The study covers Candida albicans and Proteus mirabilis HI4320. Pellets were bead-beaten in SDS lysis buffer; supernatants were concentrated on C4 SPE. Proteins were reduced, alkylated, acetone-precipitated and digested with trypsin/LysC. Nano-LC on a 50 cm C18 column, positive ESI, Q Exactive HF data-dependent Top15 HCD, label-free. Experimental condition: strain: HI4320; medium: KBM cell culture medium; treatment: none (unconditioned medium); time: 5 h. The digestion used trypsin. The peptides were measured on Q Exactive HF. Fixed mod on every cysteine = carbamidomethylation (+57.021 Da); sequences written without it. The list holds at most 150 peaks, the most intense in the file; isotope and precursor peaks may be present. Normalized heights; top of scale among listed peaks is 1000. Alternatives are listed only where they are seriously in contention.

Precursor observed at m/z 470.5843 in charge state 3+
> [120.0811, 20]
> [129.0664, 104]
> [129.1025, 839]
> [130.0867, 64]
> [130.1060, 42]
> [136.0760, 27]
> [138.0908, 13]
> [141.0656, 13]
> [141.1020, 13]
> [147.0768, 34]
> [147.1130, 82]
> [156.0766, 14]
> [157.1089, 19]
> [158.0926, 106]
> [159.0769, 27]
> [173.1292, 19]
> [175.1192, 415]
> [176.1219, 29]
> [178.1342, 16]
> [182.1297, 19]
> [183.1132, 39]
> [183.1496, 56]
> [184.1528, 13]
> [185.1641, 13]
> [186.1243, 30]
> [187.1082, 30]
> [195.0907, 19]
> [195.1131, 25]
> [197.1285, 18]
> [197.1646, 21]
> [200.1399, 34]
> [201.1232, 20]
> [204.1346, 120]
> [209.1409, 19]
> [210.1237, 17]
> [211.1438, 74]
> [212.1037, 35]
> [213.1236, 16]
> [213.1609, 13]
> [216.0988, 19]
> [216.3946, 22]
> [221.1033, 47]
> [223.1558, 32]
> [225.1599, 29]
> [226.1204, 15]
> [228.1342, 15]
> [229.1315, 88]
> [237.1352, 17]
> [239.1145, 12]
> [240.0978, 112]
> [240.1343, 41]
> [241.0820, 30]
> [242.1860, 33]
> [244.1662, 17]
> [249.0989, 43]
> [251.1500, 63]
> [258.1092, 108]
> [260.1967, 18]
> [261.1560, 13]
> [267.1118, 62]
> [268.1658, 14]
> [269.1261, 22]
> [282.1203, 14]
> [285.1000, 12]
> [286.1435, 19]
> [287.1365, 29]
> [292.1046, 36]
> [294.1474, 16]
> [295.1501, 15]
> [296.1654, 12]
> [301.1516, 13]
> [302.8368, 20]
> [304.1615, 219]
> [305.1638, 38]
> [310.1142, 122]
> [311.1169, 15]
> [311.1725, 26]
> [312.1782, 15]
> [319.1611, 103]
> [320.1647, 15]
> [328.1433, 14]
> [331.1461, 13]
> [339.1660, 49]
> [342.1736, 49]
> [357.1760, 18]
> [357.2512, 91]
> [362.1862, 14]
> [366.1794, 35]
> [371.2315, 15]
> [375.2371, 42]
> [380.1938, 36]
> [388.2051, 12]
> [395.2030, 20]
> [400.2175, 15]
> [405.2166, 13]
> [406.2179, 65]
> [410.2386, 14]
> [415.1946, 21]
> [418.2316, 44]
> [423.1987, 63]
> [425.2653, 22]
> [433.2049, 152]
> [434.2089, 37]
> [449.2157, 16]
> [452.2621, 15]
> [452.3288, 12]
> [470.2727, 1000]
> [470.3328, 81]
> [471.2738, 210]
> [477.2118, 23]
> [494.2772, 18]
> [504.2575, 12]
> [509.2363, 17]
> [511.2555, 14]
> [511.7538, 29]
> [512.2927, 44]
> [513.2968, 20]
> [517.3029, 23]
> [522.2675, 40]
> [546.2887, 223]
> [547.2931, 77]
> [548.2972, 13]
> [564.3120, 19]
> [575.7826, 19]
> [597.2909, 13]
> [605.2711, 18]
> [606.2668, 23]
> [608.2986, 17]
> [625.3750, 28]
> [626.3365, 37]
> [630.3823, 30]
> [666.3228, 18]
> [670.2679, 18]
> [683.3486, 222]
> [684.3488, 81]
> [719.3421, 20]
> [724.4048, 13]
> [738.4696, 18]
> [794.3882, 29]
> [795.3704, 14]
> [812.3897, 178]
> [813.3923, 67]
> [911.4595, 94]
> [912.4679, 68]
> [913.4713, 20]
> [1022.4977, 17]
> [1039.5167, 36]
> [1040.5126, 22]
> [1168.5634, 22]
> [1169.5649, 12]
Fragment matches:
175.1192  y1
304.1615  y2
433.2049  y3
546.2887  y4
683.3486  y5
342.1736  y5(2+)
812.3897  y6
911.4595  y7
1039.5167  y8
1168.5634  y9
242.1860  b2
371.2315  b3
157.1089  y1-H2O
158.0926  y1-NH3
287.1365  y2-NH3
415.1946  y3-H2O
666.3228  y5-NH3
795.3704  y6-NH3
1022.4977  y8-NH3
511.2555  y8-H2O(2+)
511.7538  y8-NH3(2+)
575.7826  y9-H2O(2+)
225.1599  b2-NH3
339.1660  internal-EQV-H2O
357.1760  internal-EQV
366.1794  internal-VEH
380.1938  internal-EHL
509.2363  internal-EHLE
176.1219  y1+i
305.1638  y2+i
434.2089  y3+i
547.2931  y4+i
548.2972  y4+2i
684.3488  y5+i
813.3923  y6+i
912.4679  y7+i
913.4713  y7+2i
1040.5126  y8+i
1169.5649  y9+i
Rank 1: LKEQVEHLEER
Match probability: 98%
Modified residues: none
Monoisotopic mass: 1408.7310 Da
Precursor error: +0.0 ppm
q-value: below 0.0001
Source protein: Co-chaperone protein HscB (hscB, B4EZU5)
Protein positions: 158-168
Taxon: Proteus mirabilis
Precursor neutral mass: 1408.731 Da